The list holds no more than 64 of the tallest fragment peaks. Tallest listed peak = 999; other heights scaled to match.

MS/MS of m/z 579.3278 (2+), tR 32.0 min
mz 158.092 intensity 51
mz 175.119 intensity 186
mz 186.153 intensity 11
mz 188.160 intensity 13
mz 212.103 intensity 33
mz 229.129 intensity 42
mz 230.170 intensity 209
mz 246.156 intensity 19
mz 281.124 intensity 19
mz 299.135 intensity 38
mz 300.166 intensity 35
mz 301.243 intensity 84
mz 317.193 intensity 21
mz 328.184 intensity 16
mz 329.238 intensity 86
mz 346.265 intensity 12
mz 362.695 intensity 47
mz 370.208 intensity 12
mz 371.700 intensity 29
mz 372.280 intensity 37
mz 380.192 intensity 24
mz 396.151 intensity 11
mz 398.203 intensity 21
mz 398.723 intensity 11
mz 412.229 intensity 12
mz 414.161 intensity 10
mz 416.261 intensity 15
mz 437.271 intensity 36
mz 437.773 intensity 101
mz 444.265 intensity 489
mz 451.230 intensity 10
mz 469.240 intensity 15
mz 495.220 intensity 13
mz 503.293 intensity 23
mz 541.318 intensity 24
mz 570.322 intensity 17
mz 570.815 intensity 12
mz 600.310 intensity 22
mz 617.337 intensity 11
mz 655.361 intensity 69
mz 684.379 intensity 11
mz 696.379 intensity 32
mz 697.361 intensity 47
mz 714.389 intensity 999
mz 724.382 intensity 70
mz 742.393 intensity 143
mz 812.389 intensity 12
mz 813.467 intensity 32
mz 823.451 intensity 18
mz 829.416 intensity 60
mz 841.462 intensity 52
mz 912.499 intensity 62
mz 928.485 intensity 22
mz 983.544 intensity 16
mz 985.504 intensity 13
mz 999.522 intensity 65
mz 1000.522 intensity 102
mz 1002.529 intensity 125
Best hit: [+229.1629]-VDPNSVAAR
Match confidence: 0.99
Alternatives: nothing close
Modifications: a TMT 6/10/11-plex tag on the N-terminus | Chemical formula: C46[13C]4H85N14[15N]O16 | Theoretical neutral mass: 1156.6403 Da | Error: +0.6 ppm | Source protein: LD20793p (PeriA, O17452) | Protein's organism: Drosophila melanogaster | Residues the ladder does not order: none
Interpreted peaks:
- y1, 175.119
- y2, 246.156
- y3, 317.193
- y4, 416.261
- y5, 503.293
- y6, 617.337
- y7, 714.389
- y8, 829.416
- b1, 329.238
- b2, 444.265
- b3, 541.318
- b4, 655.361
- b5, 742.393
- b6, 841.462
- b7, 912.499
- b8, 983.544
- y1-NH3, 158.092
- y2-NH3, 229.129
- y3-NH3, 300.166
- y6-NH3, 600.310
- y7-H2O, 696.379
- y7-NH3, 697.361
- y8-NH3, 812.389
- b5-H2O, 724.382
- b6-H2O, 823.451
- a1, 301.243
- a6, 813.467
- precursor-H2O²⁺, 570.322
- precursor-NH3²⁺, 570.815
- int(PN), 212.103
- int(PNS-H2O), 281.124
- int(PNS), 299.135
- int(PNSV), 398.203
- int(DPNS), 414.161
- int(PNSVA), 469.240
- whole tag, 230.170

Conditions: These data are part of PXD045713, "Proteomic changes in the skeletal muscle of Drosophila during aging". Source organism: Drosophila melanogaster. Proteins were cut into peptides with trypsin. Run on Orbitrap Fusion, fragmented with HCD.